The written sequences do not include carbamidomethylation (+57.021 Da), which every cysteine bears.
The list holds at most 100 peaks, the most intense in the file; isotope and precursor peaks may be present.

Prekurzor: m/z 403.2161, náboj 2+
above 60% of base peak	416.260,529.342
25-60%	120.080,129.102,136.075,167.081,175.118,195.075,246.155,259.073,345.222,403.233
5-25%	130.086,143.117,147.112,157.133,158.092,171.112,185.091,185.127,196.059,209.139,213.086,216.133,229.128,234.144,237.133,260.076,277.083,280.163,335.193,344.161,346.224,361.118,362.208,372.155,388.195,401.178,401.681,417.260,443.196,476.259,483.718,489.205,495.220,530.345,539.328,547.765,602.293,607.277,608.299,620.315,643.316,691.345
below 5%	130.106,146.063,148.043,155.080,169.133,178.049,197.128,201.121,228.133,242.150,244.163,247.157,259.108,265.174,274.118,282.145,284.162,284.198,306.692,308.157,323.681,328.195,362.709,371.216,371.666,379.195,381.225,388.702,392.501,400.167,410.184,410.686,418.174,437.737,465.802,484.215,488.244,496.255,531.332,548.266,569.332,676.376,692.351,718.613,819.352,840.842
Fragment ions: y1 at 175.118; y2 at 246.155; y3 at 345.222; y4 at 416.260; y5 at 529.342; y5 2+ at 265.174; y6 at 676.376; b2 at 277.083; y1-NH3 at 158.092; y2-NH3 at 229.128; y3-NH3 at 328.195; b2-CH4SO at 213.086; b2-H2O at 259.073; b3-H2O at 372.155; b4-H2O at 443.196; precursor-CH4SO 2+ at 371.216; int(AVA) at 242.150; y2 isotope at 247.157; b2-H2O isotope at 260.076; y3 isotope at 346.224; y4 isotope at 417.260; y5 isotope at 530.345
Call: EM[Oxidation]IAVAR
Conf.: 0.99
Modifications: oxidation on M2 | Formula: C33H60N10O11S | Calculated monoisotopic mass: 804.4164 Da | Error: +1.6 ppm | Backbone bonds with an ion: 6 of 6 | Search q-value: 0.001

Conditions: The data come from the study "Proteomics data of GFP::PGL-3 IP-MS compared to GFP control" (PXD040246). Sample organism: Caenorhabditis elegans. Sample conditions: material: embryos; treatment: heat stress (26 °C); extract: GFP-Trap immunoprecipitation. Peptides were generated by digestion with trypsin. Spectra were recorded on Orbitrap Exploris 480 using HCD fragmentation.